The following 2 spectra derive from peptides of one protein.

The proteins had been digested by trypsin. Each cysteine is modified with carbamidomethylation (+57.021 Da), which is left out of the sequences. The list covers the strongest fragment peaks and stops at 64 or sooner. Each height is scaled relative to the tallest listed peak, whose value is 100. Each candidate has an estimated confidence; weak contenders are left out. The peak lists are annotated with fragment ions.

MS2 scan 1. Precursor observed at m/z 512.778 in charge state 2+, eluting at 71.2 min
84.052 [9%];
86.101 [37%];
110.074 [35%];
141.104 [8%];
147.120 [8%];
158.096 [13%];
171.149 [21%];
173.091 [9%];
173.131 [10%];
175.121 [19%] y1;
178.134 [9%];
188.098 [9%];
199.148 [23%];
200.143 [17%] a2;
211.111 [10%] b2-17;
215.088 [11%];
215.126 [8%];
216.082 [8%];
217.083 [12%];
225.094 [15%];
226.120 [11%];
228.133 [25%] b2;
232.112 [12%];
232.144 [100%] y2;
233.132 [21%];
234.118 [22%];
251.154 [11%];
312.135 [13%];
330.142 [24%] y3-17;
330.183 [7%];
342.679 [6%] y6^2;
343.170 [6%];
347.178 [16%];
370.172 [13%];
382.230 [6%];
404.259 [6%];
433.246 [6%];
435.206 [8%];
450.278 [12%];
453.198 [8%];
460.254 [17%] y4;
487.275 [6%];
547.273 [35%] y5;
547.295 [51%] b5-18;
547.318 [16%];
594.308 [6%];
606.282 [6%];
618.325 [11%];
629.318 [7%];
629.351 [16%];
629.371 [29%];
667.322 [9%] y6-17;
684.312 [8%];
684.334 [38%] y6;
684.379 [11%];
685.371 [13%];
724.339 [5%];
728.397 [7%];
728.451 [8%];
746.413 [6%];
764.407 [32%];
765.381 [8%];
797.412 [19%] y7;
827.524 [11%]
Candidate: INLHSIDGR
Confidence: 99%

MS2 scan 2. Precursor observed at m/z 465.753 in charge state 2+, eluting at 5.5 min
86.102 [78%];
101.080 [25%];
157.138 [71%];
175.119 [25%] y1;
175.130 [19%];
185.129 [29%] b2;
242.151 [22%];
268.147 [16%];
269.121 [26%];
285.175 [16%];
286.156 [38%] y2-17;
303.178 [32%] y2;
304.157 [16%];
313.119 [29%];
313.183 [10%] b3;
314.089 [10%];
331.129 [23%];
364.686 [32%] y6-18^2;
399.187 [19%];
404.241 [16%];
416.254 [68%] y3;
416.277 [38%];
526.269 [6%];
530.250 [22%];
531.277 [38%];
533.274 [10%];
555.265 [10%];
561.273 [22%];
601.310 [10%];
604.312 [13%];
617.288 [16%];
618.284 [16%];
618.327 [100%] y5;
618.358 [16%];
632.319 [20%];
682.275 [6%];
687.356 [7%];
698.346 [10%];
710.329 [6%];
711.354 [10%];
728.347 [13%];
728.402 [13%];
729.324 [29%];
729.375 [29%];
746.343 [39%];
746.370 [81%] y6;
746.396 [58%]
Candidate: ALQSDIQR
Confidence: 98%

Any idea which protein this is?
Flagellin B (flaB, Q07911, Helicobacter pylori).

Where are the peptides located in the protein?
ALQSDIQR (111-118), INLHSIDGR (307-315).

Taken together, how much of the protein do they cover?
The covered part amounts to 17 of 514 residues (3%).